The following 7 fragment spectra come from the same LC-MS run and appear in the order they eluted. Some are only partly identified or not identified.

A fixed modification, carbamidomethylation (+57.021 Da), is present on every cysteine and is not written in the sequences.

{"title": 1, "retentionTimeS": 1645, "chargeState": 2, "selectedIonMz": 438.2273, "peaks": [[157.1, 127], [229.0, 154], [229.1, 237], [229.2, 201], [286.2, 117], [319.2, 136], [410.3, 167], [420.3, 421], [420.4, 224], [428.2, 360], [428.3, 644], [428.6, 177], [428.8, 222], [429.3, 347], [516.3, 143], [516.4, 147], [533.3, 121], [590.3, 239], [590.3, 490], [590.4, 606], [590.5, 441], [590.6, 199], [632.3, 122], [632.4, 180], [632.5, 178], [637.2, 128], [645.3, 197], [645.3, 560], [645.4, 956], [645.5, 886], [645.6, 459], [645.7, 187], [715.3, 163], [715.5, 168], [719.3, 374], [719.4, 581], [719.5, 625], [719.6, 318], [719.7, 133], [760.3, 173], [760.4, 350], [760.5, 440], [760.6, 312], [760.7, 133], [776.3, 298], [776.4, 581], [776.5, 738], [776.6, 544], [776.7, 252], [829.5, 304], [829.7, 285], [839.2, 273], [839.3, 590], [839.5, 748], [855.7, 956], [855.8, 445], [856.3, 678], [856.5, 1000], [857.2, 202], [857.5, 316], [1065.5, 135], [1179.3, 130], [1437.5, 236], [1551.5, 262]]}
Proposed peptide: VGEGITGDK
Estimated probability: 0.90
Explained peaks: 776.5 = y8, 719.5 = y7, 590.4 = y6, 420.3 = y4, 516.4 = y5-NH3, 319.2 = y3, 157.1 = b2, 533.3 = y5, 286.2 = b3

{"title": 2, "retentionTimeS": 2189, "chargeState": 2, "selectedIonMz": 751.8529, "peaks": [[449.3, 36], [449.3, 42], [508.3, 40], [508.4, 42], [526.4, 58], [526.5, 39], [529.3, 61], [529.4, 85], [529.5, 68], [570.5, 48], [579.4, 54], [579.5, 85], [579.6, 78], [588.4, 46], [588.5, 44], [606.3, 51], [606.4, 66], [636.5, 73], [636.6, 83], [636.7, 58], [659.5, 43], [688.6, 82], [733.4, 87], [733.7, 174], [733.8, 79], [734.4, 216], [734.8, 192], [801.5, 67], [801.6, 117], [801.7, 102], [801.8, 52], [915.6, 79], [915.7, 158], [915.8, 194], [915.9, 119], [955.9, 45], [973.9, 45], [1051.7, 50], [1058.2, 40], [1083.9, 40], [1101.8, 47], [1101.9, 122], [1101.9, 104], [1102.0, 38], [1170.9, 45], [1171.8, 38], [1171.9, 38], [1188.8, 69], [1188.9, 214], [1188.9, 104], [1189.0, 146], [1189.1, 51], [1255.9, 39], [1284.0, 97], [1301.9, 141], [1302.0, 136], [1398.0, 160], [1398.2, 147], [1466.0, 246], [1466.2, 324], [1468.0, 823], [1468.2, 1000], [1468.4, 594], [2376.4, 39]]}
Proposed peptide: SNLSWNSTNNHTK
Estimated probability: 0.90
Explained peaks: 1188.9 = y10, 915.8 = y8, 1398.0 = y12-H2O, 1301.9 = y11, 1101.9 = y9, 801.6 = y7, 1284.0 = y11-H2O, 570.5 = b5-H2O, 588.4 = b5, 1170.9 = y10-H2O, 1083.9 = y9-H2O, 1255.9 = b11

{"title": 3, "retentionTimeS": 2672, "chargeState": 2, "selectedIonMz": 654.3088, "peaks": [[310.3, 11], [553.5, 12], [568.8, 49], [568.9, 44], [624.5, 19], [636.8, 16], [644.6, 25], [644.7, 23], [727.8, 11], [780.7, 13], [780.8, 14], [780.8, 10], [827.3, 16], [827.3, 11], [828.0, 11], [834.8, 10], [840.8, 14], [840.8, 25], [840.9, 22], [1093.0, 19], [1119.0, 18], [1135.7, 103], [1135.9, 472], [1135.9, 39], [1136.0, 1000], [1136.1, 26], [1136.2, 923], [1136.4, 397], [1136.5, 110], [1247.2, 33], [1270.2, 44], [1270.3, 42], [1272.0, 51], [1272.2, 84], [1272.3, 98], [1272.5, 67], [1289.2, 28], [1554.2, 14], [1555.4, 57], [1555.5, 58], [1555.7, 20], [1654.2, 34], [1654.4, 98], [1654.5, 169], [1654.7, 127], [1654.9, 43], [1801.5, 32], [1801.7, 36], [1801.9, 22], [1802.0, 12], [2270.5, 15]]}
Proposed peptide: ATPEENLNEYK
Estimated probability: 0.90
Explained peaks: 1136.0 = y9, 624.5 = b6-H2O, 553.5 = y4

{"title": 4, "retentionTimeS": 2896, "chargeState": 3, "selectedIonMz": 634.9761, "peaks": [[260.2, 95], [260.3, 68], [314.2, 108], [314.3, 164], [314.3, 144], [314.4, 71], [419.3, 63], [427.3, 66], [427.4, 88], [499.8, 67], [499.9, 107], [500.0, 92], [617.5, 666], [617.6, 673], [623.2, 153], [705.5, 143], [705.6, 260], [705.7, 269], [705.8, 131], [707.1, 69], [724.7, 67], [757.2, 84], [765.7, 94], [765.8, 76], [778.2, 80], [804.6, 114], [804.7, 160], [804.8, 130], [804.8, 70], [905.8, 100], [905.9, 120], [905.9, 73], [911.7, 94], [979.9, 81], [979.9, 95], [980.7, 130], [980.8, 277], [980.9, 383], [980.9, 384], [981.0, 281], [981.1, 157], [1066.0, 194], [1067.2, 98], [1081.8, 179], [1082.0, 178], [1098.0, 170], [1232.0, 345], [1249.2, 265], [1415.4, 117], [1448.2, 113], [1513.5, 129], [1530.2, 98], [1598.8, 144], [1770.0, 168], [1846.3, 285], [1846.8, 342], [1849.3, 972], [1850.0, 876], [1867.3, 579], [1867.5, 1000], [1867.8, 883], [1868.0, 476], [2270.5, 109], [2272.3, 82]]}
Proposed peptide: LNNNLNNNSTVDSEINK
Estimated probability: 0.90
Explained peaks: 705.7 = y6, 314.3 = a3, 804.7 = y7, 980.7 = b9-H2O, 905.9 = y8, 499.9 = b9²⁺, 765.7 = b14²⁺, 911.7 = b8, 724.7 = y13²⁺

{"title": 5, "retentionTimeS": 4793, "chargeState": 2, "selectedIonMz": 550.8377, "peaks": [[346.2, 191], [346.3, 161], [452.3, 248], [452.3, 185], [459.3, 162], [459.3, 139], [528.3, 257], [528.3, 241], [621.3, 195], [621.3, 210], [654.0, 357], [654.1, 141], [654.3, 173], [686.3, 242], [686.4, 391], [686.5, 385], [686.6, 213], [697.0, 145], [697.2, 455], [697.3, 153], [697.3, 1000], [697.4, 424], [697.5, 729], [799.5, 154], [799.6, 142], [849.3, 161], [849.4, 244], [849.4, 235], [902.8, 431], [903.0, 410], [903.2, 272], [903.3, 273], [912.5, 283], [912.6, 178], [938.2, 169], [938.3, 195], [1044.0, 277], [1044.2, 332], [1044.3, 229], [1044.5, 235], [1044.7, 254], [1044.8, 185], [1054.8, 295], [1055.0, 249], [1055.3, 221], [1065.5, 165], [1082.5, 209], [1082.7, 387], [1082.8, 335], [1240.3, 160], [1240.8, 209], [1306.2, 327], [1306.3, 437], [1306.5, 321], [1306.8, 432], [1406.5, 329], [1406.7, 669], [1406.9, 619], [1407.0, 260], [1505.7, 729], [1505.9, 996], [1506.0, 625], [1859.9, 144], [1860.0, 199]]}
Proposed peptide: STLLNIIAQK
Estimated probability: 0.90
Explained peaks: 686.4 = y6, 912.5 = y8, 346.2 = y3, 459.3 = y4, 799.5 = y7

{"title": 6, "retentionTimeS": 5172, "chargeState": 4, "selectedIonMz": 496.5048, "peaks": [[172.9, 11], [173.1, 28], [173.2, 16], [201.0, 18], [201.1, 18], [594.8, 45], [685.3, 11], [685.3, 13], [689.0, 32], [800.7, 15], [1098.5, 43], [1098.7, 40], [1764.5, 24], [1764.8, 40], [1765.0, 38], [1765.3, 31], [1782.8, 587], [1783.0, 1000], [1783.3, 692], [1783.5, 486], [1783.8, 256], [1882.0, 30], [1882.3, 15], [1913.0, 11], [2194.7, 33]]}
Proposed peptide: TVGFDHIDIPTGHELGFK
Estimated probability: 0.60
Explained peaks: 1783.0 = y16, 1098.5 = y10, 1764.8 = y16-H2O, 1882.0 = y17, 173.1 = a2, 201.1 = b2

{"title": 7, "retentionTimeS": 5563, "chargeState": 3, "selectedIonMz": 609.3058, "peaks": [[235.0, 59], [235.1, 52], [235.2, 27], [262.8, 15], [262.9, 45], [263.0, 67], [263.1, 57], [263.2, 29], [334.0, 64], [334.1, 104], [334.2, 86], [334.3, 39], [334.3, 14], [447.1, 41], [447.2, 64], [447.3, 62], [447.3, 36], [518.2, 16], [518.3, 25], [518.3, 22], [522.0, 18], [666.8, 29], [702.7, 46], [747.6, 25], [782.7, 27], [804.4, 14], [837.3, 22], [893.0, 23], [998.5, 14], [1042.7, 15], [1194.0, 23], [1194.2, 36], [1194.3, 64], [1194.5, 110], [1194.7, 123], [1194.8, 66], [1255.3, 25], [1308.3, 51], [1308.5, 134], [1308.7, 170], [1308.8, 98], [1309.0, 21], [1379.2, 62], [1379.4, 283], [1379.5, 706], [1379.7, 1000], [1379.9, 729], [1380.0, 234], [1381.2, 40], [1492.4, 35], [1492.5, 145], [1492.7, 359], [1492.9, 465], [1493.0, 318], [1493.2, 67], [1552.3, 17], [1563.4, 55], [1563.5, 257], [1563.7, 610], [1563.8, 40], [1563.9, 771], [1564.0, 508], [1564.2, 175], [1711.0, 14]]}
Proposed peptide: DFAIANPNFHYTFLR
Estimated probability: 0.90
Explained peaks: 1379.7 = y11, 1563.9 = y13, 1492.9 = y12, 1308.7 = y10, 1194.7 = y9, 334.1 = b3, 263.0 = b2, 447.2 = b4, 235.0 = a2, 782.7 = y13²⁺, 518.3 = b5, 1711.0 = y14

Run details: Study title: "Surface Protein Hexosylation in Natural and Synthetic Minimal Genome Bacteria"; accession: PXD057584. The study covers Mycoplasmoides genitalium G37 and Mycoplasma mycoides subsp. capri str. GM12. The sample: strain: JCVI-Syn3A; material: membrane-enriched cell fraction; genotype: synthetic minimal genome; medium: SP4 medium with 3 mg/mL maltose; time: stationary phase; extract: trypsin/Lys-C digest, C18 cleanup. Cleavage enzyme: trypsin. MS used: LTQ Orbitrap Velos Pro. Fragment tolerance: 0.5 m/z.